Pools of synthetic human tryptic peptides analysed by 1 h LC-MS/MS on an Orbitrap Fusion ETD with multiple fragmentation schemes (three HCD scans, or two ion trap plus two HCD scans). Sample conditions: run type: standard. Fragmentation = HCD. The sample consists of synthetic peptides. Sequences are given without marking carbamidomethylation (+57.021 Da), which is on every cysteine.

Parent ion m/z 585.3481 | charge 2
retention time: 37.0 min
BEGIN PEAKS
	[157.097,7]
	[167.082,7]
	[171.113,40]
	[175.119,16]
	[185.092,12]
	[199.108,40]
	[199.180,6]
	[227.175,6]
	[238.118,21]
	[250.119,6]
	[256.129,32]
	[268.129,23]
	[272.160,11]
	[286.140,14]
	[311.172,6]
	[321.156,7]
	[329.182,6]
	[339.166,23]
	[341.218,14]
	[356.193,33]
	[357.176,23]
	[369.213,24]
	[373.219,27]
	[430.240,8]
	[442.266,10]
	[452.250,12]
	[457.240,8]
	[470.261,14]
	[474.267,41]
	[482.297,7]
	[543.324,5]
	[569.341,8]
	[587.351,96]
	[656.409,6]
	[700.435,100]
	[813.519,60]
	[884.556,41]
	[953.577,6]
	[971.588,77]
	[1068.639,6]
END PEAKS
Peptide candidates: {"TPSALILTPTR": "confident"}
Modifications: none; Theoretical neutral mass: 1168.6816 Da; Error: +0.1 ppm; Cleavages seen: 9 of 10; Observed mass: 1168.682 Da; Order taken from the database: P9-T10
Matched peaks: y1 = 175.12 | y3 = 373.22 | y4 = 474.27 | y5 = 587.35 | y6 = 700.44 | y7 = 813.52 | y8 = 884.56 | y9 = 971.59 | y10 = 1068.64 | b2 = 199.11 | b3 = 286.14 | b4 = 357.18 | b5 = 470.26 | y3-NH3 = 356.19 | y4-NH3 = 457.24 | y5-H2O = 569.34 | y9-H2O = 953.58 | b3-H2O = 268.13 | b4-H2O = 339.17 | b5-H2O = 452.25 | a2 = 171.11 | a4 = 329.18 | a5 = 442.27 | internal PS-CO = 157.10 | internal PS-H2O = 167.08 | internal PS = 185.09 | internal LI-CO = 199.18 | internal LI = 227.18 | internal PSA-H2O = 238.12 | internal PSA = 256.13 | internal SAL = 272.16 | internal PSAL = 369.21 | internal PSALI = 482.30